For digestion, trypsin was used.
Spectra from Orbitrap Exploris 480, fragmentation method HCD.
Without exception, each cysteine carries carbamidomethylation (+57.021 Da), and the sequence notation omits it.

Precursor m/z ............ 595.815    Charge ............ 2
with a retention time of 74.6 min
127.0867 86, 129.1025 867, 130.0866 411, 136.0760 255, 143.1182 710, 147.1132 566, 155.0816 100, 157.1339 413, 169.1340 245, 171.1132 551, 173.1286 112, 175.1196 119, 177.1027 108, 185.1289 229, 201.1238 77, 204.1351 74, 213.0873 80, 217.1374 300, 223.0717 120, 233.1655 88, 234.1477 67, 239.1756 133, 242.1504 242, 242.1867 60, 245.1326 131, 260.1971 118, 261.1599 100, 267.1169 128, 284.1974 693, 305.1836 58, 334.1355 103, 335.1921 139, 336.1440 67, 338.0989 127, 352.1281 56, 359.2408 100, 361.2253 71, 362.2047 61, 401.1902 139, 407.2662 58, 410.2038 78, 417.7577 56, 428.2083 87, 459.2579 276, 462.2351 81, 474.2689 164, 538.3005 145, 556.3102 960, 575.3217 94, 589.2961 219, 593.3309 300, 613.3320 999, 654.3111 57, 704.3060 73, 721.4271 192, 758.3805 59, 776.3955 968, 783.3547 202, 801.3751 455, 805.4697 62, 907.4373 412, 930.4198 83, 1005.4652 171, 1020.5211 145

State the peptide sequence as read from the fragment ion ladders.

Precursor record: m/z 595.815 | charge 2+ | neutral mass 1189.615 Da.

y series read C-terminus first; origin at water plus a proton (19.018):
y1 147.1132: +128.0954 = K
y2 204.1351: +57.0219 = G
y3 305.1836: +101.0485 = T
y4 362.2047: +57.0211 = G
y5 459.2579: +97.0532 = P
y6 556.3102: +97.0523 = P
y7 613.3320: +57.0218 = G
y8 776.3955: +163.0635 = Y
y9 907.4373: +131.0418 = M
y10 1020.5211: +113.0838 = L/I
Difference between MH+ and the last y ion: 170.10 = possibly A + V, or G + L/I (order not shown)

b series, read from the N-terminus, beginning at a proton (1.007):
b2 171.1132: +170.1059 = possibly A + V, or G + L/I (order not shown)
b3 284.1974: +113.0842 = L/I

The steps fix {170.1059}LMYGPPGTGK, where a mass stands for residues that they leave open. L = Leu or Ile.

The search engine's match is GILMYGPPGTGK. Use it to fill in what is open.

The gap of 170.1059 is GI, calculated 170.106.
Calculated mass 1189.617 Da; observed 1189.615 Da.

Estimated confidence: very high, 99%
Fragment annotation:
y7 613.3320
y8 776.3955
y6 556.3102
y1-H2O 129.1025
a2 143.1182
b3 284.1974
y1 147.1132
b2 171.1132
y9 907.4373
y1-NH3 130.0866
int LM-CO 217.1374
y5 459.2579
Y immonium 136.0760
y10 1020.5211
y6-H2O 538.3005
int LM 245.1326
int GP 155.0816
int GP-CO 127.0867
int PPGTG 410.2038
y2 204.1351
y4 362.2047
y8-H2O 758.3805
y3 305.1836
Probably mixed in: AIGFPDDDAIR, 2+, precursor 595.30. Ions: y1 175.1196, b2 185.1289, b3 242.1504, y3 359.2408, y4 474.2689, y5 589.2961, y7 801.3751, y9 1005.4652